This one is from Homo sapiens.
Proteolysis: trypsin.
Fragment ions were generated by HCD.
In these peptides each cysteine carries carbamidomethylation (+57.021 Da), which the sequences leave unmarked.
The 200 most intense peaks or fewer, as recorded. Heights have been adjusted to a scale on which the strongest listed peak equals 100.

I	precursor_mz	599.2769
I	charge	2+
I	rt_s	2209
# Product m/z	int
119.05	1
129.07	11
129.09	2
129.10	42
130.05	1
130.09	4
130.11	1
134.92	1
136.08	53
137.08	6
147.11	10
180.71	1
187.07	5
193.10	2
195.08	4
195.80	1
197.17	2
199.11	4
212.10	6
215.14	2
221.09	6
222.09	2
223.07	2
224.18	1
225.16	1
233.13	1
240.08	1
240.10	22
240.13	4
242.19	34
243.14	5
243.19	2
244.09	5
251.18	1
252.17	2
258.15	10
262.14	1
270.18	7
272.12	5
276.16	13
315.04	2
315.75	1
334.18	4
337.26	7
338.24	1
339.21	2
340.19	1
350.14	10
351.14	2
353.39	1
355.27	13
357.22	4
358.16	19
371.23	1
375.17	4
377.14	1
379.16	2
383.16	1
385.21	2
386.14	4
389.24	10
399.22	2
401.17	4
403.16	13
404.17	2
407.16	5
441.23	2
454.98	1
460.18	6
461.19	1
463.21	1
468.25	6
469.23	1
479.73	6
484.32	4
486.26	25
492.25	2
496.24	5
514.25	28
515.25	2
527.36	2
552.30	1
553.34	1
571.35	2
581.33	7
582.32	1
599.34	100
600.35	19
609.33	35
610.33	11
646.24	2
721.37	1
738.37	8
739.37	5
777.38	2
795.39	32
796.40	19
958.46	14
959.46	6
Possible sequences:
  (pyro)-QQYGEGYIEK, 99%
Modifications: cyclisation to pyroglutamate on the N-terminus
Chemical formula: C54H76N12O19
Precursor mass error: +3.6 ppm
Share of listed intensity explained: 53%
Backbone bonds with an ion: 8 of 9
Protein match: Dehydrogenase/reductase SDR family member 9 (DHRS9, Q9BPW9)
Location: 236-245
Species: Homo sapiens
Order taken from the database: Q1-Q2
Marked peaks:
y1-H2O: 129.10
y1-NH3: 130.09
y1-H2O isotope: 130.11
immonium Y: 136.08
immonium Y isotope: 137.08
y1: 147.11
internal-GE: 187.07
internal-YG-CO: 193.10
a2: 212.10
internal-IE-CO: 215.14
internal-YG: 221.09
b2-H2O: 222.09
b2-NH3: 223.07
b2: 240.10
internal-IE: 243.14
internal-GEG: 244.09
y2-H2O: 258.15
y2: 276.16
internal-GYI: 334.18
internal-YGE: 350.14
internal-YGE isotope: 351.14
y3-H2O: 371.23
a3: 375.17
b3-NH3: 386.14
y3: 389.24
b3: 403.16
b3 isotope: 404.17
internal-YGEG: 407.16
b4: 460.18
b4 isotope: 461.19
y8 2+: 479.73
y4: 552.30
y5: 609.33
y5 isotope: 610.33
b6: 646.24
y6: 738.37
y6 isotope: 739.37
y7-H2O: 777.38
y7: 795.39
y7 isotope: 796.40
y8: 958.46
y8 isotope: 959.46